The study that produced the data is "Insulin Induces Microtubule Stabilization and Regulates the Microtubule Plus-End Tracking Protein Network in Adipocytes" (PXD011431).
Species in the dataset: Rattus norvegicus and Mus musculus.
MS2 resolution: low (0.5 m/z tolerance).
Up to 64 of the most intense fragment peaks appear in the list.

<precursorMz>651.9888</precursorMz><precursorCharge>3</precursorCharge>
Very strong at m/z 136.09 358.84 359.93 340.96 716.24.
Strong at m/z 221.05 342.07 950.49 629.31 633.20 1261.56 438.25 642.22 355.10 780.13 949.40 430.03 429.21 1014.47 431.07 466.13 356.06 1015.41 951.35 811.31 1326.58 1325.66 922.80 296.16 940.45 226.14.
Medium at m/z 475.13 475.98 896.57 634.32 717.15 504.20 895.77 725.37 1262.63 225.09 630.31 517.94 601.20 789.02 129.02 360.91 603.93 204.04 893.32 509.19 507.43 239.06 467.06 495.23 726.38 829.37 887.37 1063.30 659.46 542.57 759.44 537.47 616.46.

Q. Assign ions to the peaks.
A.
204.04,y(2) +GK
438.25,y(4) +YA
495.23,y(5) +G
642.22,y(6) +F
1014.47,y(9) +PQM[Oxidation]
1325.66,y(12) +PIT
221.05,b(2) +YG
629.31,b(6)
940.45,b(9) +PIT
136.09,imm(Y)
630.31,b(6) iso1
1326.58,y(12) iso1

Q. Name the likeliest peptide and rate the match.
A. YGLSAHPITPQM[Oxidation]FGYAGK, probability 0.99

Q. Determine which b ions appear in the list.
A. b2, b6 and b9.